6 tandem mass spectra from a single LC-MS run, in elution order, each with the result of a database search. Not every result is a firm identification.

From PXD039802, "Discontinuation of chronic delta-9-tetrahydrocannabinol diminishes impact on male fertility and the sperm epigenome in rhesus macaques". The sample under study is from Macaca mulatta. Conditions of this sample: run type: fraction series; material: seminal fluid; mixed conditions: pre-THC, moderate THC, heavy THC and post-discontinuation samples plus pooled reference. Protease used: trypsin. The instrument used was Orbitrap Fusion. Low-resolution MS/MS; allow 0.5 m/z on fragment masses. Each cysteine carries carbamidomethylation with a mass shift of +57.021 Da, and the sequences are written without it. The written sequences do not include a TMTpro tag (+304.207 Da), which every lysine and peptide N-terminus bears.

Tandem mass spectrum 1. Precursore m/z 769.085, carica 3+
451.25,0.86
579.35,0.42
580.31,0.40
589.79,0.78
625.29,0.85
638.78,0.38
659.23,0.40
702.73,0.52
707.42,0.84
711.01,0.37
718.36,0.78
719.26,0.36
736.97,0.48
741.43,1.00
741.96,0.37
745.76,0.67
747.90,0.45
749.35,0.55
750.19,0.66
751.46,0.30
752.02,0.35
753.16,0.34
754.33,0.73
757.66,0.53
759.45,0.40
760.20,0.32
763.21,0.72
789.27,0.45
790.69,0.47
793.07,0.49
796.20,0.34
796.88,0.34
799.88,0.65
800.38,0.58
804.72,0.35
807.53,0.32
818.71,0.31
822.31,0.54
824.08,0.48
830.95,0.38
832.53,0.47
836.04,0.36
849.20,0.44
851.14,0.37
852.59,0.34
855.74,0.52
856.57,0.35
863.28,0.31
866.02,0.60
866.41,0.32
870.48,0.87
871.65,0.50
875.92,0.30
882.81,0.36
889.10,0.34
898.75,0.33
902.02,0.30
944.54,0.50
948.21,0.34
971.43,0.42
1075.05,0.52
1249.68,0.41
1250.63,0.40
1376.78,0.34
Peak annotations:
870.48  y_4
451.25  y_1
625.29  b_10^2+
707.42  y_3
718.36  b_11^2+
589.79  b_9^2+
763.21  precursor-H2O^3+
799.88  b_12^2+
871.65  y_4 iso1
579.35  y_2
1249.68  b_10
1250.63  b_10 iso1
Putative IDs:
* ASQSVSSNLAWYQQK: 0.90
Monoisotopic mass: 2304.2359 Da
Intensity explained: 26%
Precursor neutral mass: 2304.233 Da

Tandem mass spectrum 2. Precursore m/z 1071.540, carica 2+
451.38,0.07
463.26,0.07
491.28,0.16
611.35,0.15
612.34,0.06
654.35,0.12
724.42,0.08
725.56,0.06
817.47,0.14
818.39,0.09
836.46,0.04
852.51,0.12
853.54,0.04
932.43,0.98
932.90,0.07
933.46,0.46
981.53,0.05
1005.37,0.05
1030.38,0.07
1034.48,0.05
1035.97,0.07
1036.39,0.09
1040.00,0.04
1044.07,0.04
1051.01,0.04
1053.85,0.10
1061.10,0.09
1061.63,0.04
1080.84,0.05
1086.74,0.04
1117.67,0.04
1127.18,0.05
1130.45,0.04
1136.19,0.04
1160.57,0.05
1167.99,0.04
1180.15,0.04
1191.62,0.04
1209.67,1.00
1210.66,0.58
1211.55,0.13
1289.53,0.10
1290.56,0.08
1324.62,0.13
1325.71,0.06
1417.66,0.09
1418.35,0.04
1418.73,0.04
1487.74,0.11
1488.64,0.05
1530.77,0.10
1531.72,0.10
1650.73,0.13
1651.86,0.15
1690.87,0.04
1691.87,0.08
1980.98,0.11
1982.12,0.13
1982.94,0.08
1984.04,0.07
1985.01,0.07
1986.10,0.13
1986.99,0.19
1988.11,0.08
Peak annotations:
1209.67  y_7
932.43  b_4
1210.66  y_7 iso1
491.28  b_1
611.35  y_2
1651.86  y_10 iso1
817.47  b_3
1324.62  y_8
1650.73  y_10
852.51  y_4
654.35  b_2
1487.74  y_9
1531.72  b_9 iso1
1530.77  b_9
1289.53  b_7
818.39  b_3 iso1
1417.66  b_8
724.42  y_3
1290.56  b_7 iso1
463.26  a_1
451.38  y_1
1325.71  y_8 iso1
612.34  y_2 iso1
981.53  y_5
1488.64  y_9 iso1
1160.57  b_6
853.54  y_4 iso1
1191.62  y_7-H2O
1690.87  b_10
Putative IDs:
* WYYDPMEQICK selected as M+1: 0.99
Monoisotopic mass: 2140.0619 Da
Intensity explained: 64%
Precursor neutral mass: 2141.065 Da (M+1 peak)

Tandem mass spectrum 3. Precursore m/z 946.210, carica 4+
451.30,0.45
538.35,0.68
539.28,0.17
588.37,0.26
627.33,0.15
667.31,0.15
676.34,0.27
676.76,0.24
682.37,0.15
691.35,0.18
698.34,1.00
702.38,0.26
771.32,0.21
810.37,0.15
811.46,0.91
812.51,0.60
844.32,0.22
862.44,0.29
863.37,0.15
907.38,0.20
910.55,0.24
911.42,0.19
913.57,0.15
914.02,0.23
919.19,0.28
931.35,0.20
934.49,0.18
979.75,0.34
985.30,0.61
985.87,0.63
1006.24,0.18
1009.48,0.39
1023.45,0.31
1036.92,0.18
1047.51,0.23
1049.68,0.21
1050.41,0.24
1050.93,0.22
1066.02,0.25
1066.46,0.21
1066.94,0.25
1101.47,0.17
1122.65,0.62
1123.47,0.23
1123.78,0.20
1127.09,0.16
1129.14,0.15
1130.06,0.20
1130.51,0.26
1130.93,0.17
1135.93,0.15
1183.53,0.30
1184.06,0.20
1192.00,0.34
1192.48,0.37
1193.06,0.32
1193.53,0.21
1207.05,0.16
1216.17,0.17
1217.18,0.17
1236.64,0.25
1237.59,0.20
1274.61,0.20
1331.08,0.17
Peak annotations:
698.34  y_3
811.46  y_4
538.35  y_2
985.87  y_15^2+
1122.65  b_7
812.51  y_4 iso1
451.30  y_1
1009.48  b_6
1192.00  b_18-H2O^2+
862.44  b_5
702.38  b_4
1130.51  y_17^2+
588.37  b_3
1066.02  y_16^2+
1236.64  b_8
1050.41  b_15^2+
910.55  y_5
1123.47  b_7 iso1
1237.59  b_8 iso1
691.35  y_10^2+
1101.47  b_16^2+
1331.08  y_21^2+
1216.17  y_19^2+
539.28  y_2 iso1
863.37  b_5 iso1
627.33  y_8^2+
Putative IDs:
* LAVNCFLNDN[+0.9840]GQCQCTSIGAQNTVLCSK: 0.70
* LAVNCFLN[+0.9840]DNGQCQCTSIGAQNTVLCSK: 0.10
Precursor neutral mass: 3780.811 Da

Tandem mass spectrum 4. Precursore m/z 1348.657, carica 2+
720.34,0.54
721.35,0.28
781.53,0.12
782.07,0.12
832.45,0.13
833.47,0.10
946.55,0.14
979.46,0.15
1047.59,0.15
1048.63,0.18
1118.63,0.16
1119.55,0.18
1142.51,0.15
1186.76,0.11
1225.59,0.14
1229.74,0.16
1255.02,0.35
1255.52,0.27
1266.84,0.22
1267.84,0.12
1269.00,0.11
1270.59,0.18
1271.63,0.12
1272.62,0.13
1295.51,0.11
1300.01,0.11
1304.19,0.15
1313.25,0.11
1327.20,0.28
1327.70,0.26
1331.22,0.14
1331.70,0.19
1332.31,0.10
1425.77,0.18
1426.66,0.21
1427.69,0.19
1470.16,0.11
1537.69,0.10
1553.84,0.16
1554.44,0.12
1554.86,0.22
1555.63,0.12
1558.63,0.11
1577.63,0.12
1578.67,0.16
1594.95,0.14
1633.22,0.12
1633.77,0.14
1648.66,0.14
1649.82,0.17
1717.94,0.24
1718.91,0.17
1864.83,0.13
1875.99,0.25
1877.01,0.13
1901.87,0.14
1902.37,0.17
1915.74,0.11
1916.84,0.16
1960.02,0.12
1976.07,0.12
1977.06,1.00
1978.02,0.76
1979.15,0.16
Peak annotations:
1977.06  y_18
1978.02  y_18 iso1
720.34  b_3
721.35  b_3 iso1
1875.99  y_17
1717.94  y_15
1266.84  y_12
1554.86  y_14
1426.66  y_13
1427.69  y_13 iso1
1270.59  b_8
1048.63  y_10
1119.55  y_11
1718.91  y_15 iso1
1649.82  b_11 iso1
979.46  b_6
1142.51  b_7
1648.66  b_11
1877.01  y_17 iso1
832.45  y_8
1864.83  b_13
1577.63  b_10
1267.84  y_12 iso1
1271.63  b_8 iso1
1960.02  y_18-NH3
Putative IDs:
* NWDTGTYQCFATN[+0.9840]SLGTIVSR: 0.80
* NWDTGTYQ[+0.9840]CFATNSLGTIVSR: 0.10
Precursor neutral mass: 2695.299 Da

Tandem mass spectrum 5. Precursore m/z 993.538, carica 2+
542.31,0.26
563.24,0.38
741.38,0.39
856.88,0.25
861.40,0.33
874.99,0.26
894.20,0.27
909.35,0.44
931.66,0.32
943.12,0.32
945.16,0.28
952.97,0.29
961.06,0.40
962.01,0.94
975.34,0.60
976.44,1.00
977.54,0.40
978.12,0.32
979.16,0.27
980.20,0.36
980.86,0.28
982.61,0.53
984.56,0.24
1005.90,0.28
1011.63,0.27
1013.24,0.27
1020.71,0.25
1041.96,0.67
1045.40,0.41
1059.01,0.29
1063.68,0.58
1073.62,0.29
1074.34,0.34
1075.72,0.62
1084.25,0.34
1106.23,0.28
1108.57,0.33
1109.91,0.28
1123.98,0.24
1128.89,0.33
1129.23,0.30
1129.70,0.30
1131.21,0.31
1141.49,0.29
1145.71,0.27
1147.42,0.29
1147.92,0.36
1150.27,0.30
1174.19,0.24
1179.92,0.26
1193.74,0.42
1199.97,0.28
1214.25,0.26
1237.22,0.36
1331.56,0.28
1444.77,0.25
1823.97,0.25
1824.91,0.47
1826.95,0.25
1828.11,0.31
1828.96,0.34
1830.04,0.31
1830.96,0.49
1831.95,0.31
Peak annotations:
563.24  b_2
861.40  b_5
1073.62  b_7
1011.63  y_8
542.31  y_4
Putative IDs:
* EEINALVQELGFYR selected as M+1: 0.40
Precursor neutral mass: 1985.061 Da (M+1 peak)

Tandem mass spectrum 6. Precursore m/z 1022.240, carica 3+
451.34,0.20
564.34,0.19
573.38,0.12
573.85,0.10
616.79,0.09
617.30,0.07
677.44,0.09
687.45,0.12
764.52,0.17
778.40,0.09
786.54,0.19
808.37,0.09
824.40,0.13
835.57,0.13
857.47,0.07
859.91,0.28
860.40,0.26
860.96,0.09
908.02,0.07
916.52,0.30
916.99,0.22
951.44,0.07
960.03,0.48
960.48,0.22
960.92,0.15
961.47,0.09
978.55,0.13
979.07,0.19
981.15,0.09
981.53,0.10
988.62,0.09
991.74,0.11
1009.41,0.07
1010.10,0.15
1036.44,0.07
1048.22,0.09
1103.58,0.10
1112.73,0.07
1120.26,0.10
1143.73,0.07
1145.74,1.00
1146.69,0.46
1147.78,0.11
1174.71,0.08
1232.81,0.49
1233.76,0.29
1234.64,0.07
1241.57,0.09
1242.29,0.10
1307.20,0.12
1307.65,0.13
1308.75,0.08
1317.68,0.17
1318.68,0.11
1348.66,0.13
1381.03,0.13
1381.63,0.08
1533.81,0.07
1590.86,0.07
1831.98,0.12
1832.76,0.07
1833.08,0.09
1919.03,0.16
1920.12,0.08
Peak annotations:
1145.74  y_9
1232.81  y_10
960.03  b_17^2+
1146.69  y_9 iso1
916.52  b_16^2+
1233.76  y_10 iso1
859.91  b_15^2+
451.34  y_1
564.34  y_2
764.52  y_4
1317.68  b_10
1919.03  b_17
835.57  y_5
824.40  b_14^2+
1307.65  b_25^2+
1831.98  b_16
573.38  y_9^2+
1318.68  b_10 iso1
991.74  y_7
981.53  y_18^2+
1103.58  b_8
778.40  b_5
1241.57  b_24-H2O^2+
988.62  b_7
677.44  y_3
616.79  y_10^2+
1920.12  b_17 iso1
1590.86  b_13
1143.73  y_21^2+
857.47  b_6-H2O
Putative IDs:
* VTASDPLDTLGSEGALSPGGVASLLK selected as M+1: 0.99
Monoisotopic mass: 3062.6996 Da
Intensity explained: 61%
Precursor neutral mass: 3063.698 Da (M+1 peak)